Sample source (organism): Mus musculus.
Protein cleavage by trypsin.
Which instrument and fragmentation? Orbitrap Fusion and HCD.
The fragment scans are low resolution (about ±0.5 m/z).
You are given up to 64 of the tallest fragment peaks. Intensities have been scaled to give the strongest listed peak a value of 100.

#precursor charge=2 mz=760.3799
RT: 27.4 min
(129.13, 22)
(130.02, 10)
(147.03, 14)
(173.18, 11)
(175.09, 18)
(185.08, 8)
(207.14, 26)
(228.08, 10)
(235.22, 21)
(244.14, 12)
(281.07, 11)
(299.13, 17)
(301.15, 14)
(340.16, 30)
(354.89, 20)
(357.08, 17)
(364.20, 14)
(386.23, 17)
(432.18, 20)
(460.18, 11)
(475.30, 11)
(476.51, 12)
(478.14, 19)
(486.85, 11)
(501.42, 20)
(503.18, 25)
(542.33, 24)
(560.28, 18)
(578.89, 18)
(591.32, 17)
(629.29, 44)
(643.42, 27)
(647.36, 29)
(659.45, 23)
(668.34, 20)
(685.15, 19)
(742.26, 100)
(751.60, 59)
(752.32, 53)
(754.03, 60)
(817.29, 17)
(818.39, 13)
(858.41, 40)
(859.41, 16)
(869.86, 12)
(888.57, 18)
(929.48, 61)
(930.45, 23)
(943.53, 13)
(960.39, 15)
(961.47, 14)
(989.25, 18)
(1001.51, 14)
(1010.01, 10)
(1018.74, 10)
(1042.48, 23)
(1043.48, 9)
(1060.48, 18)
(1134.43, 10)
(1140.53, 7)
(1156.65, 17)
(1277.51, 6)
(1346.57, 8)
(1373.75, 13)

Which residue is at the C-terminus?
K, that is, lysine.

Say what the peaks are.
y1 +K 147.03; y4 +PAA 386.23; y5 +R 542.33; y8 +NSD 858.41; y9 +A 929.48; y10 +L 1042.48; y11 +N 1156.65; y11^2+ 578.89; b2 +SF 235.22; b3 +E 364.20; b4 +N 478.14; b5 +L 591.32; b10 1134.43; b13 +PAA 1373.75; y1-H2O 129.13; b4-H2O 460.18; b9-H2O 960.39; a2 207.14; precursor-H2O^2+ 751.60; precursor-NH3^2+ 752.32; y8 isotope 859.41; y9 isotope 930.45; y10 isotope 1043.48

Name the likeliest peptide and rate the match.
SFENLANSDRPAAK (very high, 99%)

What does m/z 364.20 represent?
The ion at m/z 364.20 is b3, corresponding to the first 3 residues (SFE), charge 1+.